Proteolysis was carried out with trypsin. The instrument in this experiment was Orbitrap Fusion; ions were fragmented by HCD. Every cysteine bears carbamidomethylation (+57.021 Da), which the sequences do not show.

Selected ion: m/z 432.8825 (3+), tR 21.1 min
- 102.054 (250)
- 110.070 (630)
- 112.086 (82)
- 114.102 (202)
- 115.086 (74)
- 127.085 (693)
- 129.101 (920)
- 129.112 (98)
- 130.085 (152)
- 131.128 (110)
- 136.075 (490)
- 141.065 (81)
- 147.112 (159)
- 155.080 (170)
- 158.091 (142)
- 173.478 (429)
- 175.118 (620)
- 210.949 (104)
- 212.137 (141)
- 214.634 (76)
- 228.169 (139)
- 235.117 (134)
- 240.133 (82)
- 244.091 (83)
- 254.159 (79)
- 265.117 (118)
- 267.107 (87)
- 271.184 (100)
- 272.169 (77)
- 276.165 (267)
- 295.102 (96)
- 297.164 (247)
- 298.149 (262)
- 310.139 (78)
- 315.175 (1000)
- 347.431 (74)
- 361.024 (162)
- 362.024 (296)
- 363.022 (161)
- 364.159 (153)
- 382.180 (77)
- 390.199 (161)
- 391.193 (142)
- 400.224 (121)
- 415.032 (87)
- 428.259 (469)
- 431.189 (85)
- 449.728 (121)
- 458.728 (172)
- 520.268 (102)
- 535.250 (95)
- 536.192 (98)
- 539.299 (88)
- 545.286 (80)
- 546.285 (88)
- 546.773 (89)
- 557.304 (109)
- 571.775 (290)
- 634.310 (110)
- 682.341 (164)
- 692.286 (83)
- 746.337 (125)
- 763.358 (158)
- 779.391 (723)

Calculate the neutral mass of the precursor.
From (m/z − 1.00728) × 3 we get 1295.626 Da.

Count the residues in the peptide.
A total of 11 residues.

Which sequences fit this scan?
GPPEHPHLCPR - 99%

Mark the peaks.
{"y1+": 175.118, "y2+": 272.169, "y4+": 545.286, "y5+": 682.341, "y6+": 779.391, "y6++": 390.199, "y7++": 458.728, "y9++": 571.775, "b2+": 155.080, "y1-NH3+": 158.091, "y2-H2O+": 254.159, "a2+": 127.085, "internal PEH": 364.159, "imm(E)": 102.054, "imm(H)": 110.070, "imm(R-NH3)": 112.086, "imm(R)": 129.112}

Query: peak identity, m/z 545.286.
The ion observed at m/z 545.286 is y4+. It represents the last 4 residues (LCPR), charge 1+.

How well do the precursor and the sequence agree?
The calculated m/z is 432.8804, so the error is +4.9 ppm.

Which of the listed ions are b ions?
b2.